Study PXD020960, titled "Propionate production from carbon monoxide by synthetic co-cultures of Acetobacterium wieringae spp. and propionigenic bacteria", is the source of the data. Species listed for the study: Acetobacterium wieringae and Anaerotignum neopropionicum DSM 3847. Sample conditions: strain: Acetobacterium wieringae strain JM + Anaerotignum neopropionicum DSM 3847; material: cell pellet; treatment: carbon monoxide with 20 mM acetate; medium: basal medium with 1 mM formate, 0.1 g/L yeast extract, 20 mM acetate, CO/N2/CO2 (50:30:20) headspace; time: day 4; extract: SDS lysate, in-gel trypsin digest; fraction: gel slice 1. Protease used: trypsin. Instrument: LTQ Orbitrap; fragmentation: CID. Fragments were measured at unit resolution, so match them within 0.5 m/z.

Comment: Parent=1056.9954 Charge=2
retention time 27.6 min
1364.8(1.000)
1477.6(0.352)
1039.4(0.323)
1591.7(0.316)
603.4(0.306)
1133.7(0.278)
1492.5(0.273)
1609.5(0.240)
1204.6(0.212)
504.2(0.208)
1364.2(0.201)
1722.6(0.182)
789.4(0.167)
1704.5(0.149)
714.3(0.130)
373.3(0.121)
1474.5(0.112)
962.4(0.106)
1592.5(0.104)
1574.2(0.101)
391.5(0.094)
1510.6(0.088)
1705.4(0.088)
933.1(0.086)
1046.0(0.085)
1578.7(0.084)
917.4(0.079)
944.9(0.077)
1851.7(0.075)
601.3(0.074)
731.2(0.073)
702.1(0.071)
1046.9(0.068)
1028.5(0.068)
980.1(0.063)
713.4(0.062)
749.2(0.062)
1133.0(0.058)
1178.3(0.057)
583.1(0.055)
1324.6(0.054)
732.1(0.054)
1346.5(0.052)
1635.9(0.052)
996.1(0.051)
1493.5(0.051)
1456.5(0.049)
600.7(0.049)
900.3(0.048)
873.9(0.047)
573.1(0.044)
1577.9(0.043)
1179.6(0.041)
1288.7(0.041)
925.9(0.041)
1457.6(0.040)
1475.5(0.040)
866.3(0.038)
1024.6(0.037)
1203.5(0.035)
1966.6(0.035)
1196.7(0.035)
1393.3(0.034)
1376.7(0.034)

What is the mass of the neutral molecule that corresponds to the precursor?
Result 2111.976 Da; calc: (m/z − 1.00728) × 2.

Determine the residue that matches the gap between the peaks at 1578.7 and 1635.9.
The match is glycine (G): gap 57.2, residue mass 57.0.

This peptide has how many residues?
Its length is 19 residues.

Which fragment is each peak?
373.3 -> y3-H2O+, 504.2 -> y4+, 603.4 -> y5+, 731.2 -> b7-H2O+, 749.2 -> b7+, 789.4 -> y7+, 900.3 -> y8-NH3+, 917.4 -> y8+, 933.1 -> y17++, 962.4 -> b9-H2O+, 1028.5 -> y9-H2O+, 1039.4 -> a10+, 1133.7 -> y10+, 1178.3 -> b11-H2O+, 1204.6 -> y11+, 1324.6 -> b12+, 1346.5 -> y12-H2O+, 1364.8 -> y12+, 1393.3 -> b13-H2O+, 1477.6 -> y13+, 1492.5 -> b14-H2O+, 1510.6 -> b14+, 1578.7 -> y14+, 1591.7 -> b15-H2O+, 1609.5 -> b15+, 1635.9 -> y15+, 1722.6 -> b16+, 1851.7 -> b17+

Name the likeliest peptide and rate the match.
#1 TFDNGTIC[Carbamidomethyl]ASEQSVVIEDK - confident

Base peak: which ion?
mz=1364.8; ion=y12+; description=the last 12 residues (CASEQSVVIEDK), charge 1+

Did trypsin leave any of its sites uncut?
None were missed.

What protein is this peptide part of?
Aldehyde-alcohol dehydrogenase (adhE, A0A136WFY6, Anaerotignum neopropionicum), residues 253 to 271.